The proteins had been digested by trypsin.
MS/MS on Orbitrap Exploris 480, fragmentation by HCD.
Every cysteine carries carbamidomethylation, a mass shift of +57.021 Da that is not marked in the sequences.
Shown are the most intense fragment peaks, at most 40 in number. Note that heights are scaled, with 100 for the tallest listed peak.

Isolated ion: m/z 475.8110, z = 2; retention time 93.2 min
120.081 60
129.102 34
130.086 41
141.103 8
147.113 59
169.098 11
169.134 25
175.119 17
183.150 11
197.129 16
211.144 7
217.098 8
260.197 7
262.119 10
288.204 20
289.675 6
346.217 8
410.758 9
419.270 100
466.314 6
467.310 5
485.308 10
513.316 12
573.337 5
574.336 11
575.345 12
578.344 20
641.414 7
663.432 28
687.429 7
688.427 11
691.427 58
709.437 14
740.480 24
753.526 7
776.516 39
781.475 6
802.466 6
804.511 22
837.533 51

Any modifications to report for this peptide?
Negative.

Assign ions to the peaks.
147.113 y1 +K, 260.197 y2 +I, 485.308 y5 +PGA, 641.414 y6 +R, 740.480 y7 +V, 837.533 y8 +P, 419.270 y8 2+, 211.144 b2 +LP, 466.314 b4 +VR, 691.427 b7 +PGA, 346.217 b7 2+, 804.511 b8 +I, 129.102 y1-H2O, 130.086 y1-NH3, 410.758 y8-NH3 2+, 183.150 a2, 663.432 a7, 776.516 a8, 169.134 internal-PV-CO, 197.129 internal-PV, 578.344 internal-PVRPGA

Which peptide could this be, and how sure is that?
  LPVRPGAIK | 0.99

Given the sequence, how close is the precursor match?
+0.2 ppm, based on a calculated m/z of 475.8109.

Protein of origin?
Apolipophorins (A0A8R2AHC4), residues 3143 to 3151; it is shared, with other genes numbering 2.